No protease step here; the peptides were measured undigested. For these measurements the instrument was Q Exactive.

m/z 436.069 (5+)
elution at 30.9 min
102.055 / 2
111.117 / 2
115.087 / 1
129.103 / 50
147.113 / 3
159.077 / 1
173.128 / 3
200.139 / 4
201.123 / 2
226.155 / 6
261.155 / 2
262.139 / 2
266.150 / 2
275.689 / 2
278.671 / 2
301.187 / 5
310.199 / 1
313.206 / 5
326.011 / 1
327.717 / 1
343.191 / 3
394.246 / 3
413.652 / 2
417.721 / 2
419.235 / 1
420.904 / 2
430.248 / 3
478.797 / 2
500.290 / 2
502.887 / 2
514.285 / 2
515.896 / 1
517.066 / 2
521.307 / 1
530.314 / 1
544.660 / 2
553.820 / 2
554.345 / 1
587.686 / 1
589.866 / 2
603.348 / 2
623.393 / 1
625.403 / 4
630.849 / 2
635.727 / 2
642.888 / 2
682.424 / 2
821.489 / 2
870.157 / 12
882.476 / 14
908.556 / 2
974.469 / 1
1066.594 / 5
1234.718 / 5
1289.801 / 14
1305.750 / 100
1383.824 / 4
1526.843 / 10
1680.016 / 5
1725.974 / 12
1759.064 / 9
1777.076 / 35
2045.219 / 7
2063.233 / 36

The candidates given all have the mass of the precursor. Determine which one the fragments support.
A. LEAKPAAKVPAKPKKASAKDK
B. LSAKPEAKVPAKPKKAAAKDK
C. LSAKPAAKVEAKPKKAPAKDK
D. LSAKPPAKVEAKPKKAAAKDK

D, peptide LSAKPPAKVEAKPKKAAAKDK. b and y ions matched in the spectrum: 4 for A, 9 for B, 7 for C and 11 for D.

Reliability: firm
Fragment ions:
* 147.113 = y1
* 262.139 = y2
* 603.348 = y6
* 478.797 = y9++
* 642.888 = y12++
* 1383.824 = y13
* 1680.016 = y16
* 1777.076 = y17
* 635.727 = y18+++
* 2063.233 = y20
* 201.123 = b2
* 129.103 = y1-H2O
* 1759.064 = y17-H2O
* 2045.219 = y20-H2O
* 173.128 = a2
* 266.150 = internal PPA
* 394.246 = internal AKPP
* 102.055 = immonium E